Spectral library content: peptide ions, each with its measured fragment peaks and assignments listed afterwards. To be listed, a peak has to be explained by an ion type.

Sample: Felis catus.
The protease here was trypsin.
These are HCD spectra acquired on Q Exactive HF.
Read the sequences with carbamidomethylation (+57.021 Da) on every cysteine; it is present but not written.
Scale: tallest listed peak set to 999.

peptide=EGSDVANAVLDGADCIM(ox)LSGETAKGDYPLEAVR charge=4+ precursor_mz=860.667
<peaks>
[244.093, 315] (internal-DGA)
[257.125, 170] (internal-ANA)
[274.102, 146] (b3)
[274.188, 103] (y2)
[285.157, 168] (internal-VAN)
[286.140, 253] (internal-DVA)
[345.225, 321] (y3)
[347.101, 120] (internal-ADC)
[356.194, 121] (internal-VANA)
[359.120, 199] (internal-DGAD)
[474.269, 154] (y4)
[541.222, 221] (b6-H2O)
[559.233, 249] (b6)
[574.311, 190] (y10^2+)
[660.358, 117] (y12^2+)
[684.408, 636] (y6)
[727.293, 173] (b8-NH3)
[744.313, 228] (b8)
[753.387, 312] (y14^2+)
[796.902, 594] (y15^2+)
[847.469, 886] (y7)
[853.445, 534] (y16^2+)
[962.496, 197] (y8)
[1019.518, 999] (y9)
[1147.614, 474] (y10)
[1218.651, 278] (y11)
[1319.700, 242] (y12)
[1505.764, 237] (y14)
[1592.794, 446] (y15)
[1705.888, 176] (y16)
</peaks>
Estimated confidence: fairly high, 95%